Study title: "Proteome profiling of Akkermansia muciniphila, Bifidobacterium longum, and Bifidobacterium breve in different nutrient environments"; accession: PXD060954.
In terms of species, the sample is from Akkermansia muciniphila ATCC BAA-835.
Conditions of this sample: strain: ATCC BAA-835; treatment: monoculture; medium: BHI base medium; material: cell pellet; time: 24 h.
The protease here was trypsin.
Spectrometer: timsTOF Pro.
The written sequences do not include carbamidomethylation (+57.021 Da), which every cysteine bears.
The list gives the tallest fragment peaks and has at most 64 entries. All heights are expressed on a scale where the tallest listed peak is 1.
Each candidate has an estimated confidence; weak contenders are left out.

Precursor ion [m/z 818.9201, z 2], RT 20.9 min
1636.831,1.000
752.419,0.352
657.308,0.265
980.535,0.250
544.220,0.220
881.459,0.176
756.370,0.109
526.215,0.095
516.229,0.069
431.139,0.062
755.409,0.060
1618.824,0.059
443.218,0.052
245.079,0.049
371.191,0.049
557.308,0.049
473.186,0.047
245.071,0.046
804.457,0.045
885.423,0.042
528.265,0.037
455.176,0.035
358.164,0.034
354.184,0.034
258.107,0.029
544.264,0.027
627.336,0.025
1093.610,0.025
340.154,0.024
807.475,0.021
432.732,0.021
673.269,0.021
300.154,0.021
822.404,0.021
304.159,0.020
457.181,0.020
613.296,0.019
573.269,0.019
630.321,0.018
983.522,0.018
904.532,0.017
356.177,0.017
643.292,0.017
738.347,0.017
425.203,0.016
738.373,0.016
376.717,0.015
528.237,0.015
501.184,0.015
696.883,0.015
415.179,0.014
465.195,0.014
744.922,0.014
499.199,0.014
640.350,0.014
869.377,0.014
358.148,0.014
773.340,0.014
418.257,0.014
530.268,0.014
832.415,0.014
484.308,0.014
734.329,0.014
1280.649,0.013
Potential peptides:
#1 EDIDAIVEPVLMHR (99%)
Precursor mass error: -2.1 ppm
Bond coverage: 8 of 13
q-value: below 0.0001
Order taken from the database: E1-D2, P9-L11, M12-R14
What each peak is: {"245.079": "b2", "300.154": "int IDA", "340.154": "b3-H2O", "358.164": "b3", "415.179": "int DIDA", "443.218": "y3", "455.176": "b4-H2O", "473.186": "b4", "516.229": "a5", "526.215": "b5-H2O", "544.220": "b5", "640.350": "y11++", "657.308": "b6", "696.883": "y12++", "738.373": "b7-H2O", "752.419": "y6", "756.370": "b7", "881.459": "y7", "885.423": "b8", "980.535": "y8", "1093.610": "y9", "1636.831": "precursor"}